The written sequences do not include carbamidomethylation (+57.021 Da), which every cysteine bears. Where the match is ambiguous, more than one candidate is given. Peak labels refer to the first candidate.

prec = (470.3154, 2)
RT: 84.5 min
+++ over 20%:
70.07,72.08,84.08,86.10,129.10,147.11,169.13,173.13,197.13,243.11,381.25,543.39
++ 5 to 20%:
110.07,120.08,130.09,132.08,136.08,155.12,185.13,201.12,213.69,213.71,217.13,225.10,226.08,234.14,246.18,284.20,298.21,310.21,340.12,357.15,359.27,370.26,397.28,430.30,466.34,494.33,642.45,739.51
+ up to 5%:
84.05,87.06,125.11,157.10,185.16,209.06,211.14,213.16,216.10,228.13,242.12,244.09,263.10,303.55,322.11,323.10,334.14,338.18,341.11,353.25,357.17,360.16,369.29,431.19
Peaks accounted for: 147.11 (y1) | 246.18 (y2) | 359.27 (y3) | 430.30 (y4) | 543.39 (y5) | 642.45 (y6) | 739.51 (y7) | 370.26 (y7++) | 201.12 (b2) | 129.10 (y1-H2O) | 130.09 (y1-NH3) | 173.13 (a2) | 169.13 (internal PV-CO) | 185.13 (internal LA) | 185.16 (internal VL-CO) | 197.13 (internal PV) | 213.16 (internal VL) | 284.20 (internal VLA) | 298.21 (internal LAL) | 310.21 (internal PVL) | 381.25 (internal PVLA) | 397.28 (internal VLAL) | 494.33 (internal PVLAL) | 70.07 (imm. P) | 72.08 (imm. V) | 84.08 (imm. K-NH3) | 86.10 (imm. L/I)
Top candidate: LSPVLALVK
Confidence: 99%
Mass error: -0.2 ppm | Matched intensity: 73% | Bonds covered: 7 of 8 | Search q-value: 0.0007 | Measured neutral mass: 938.616 Da | Order not fixed by the main ion series: L1-S2

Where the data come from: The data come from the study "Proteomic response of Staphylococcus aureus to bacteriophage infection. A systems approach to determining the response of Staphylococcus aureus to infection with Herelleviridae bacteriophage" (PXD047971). organism=Staphylococcus aureus. Conditions of this sample: strain: SA191REV (sequence type 239); material: cells; medium: LB. The protein sample was treated with trypsin for digestion. MS instrument: Q Exactive HF.